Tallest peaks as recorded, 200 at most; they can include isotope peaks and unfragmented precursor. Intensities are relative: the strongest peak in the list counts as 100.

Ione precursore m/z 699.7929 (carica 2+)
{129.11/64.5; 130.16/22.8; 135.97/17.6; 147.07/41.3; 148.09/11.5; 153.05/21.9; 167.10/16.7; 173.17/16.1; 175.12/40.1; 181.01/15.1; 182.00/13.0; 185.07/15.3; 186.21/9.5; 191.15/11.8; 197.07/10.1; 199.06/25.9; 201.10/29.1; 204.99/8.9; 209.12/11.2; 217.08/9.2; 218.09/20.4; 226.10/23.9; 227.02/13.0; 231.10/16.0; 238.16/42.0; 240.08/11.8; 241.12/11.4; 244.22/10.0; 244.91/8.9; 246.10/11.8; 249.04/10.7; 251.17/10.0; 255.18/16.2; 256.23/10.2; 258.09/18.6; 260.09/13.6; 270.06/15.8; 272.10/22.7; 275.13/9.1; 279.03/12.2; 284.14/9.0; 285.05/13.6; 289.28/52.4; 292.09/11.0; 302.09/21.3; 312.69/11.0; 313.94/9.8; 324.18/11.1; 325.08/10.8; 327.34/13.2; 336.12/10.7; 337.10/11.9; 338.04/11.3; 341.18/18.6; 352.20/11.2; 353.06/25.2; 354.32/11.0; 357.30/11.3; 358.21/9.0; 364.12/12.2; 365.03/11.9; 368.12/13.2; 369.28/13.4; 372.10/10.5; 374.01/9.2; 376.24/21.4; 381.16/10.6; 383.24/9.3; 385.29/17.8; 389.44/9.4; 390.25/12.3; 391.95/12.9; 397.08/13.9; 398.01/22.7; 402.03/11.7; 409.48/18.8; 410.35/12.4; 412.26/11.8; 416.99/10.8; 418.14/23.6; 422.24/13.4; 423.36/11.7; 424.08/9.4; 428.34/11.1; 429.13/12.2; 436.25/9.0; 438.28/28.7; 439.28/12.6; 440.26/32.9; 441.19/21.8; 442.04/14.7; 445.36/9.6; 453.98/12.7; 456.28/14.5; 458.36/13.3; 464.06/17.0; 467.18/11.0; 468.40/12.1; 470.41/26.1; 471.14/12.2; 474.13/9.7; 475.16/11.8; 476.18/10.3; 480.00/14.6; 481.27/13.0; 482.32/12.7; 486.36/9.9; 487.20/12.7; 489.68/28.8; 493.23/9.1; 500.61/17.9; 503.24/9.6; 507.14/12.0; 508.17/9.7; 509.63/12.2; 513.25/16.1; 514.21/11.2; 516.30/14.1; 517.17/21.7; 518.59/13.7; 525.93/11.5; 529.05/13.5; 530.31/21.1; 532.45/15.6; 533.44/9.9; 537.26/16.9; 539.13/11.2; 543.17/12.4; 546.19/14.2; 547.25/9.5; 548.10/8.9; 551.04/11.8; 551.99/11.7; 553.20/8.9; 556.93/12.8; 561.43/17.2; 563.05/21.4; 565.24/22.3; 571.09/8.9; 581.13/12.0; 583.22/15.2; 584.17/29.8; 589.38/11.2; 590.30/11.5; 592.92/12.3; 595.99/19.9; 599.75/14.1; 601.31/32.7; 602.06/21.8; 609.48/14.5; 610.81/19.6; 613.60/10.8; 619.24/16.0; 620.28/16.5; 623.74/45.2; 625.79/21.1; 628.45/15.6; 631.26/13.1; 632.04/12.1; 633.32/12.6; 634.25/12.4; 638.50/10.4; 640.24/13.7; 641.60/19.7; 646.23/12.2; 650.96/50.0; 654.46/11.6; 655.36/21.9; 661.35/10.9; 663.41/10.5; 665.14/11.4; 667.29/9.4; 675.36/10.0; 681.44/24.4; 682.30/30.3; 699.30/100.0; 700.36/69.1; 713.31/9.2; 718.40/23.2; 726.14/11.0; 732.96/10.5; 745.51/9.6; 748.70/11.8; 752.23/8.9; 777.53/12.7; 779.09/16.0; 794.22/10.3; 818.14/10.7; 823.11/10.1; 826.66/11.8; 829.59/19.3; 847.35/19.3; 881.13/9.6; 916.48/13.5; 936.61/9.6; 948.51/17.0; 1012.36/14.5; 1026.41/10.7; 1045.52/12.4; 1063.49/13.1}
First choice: T(+79.97)PGDTEGATAEAAK
Assignment confidence: 99%
PTMs: phosphorylation on T1 | Precursor mass error: +0.1 ppm | Source protein: Cortactin-binding protein 2 (Cttnbp2, B9EJA2) | Location: 15-28 | Species: Mus musculus | Measured neutral mass: 1397.571 Da | Stretches of unproven order: T1-P2, T9-A10
Assigned peaks: y1 (147.07), y2 (218.09), y3 (289.28), y4 (418.14), y6 (590.30), y7 (661.35), y8 (718.40), y9 (847.35), y10 (948.51), y11 (1063.49), b2 (279.03), b3 (336.12), b6 (681.44), y1-18 (129.11), b3-98 (238.16), b4-98 (353.06), b6-98 (583.22), b7-98 (640.24), a2 (251.17), p-98^2 (650.96)

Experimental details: The sample is from Mus musculus. The measurements were made on Orbitrap Fusion Lumos. Low-resolution MS/MS; allow 0.5 m/z on fragment masses.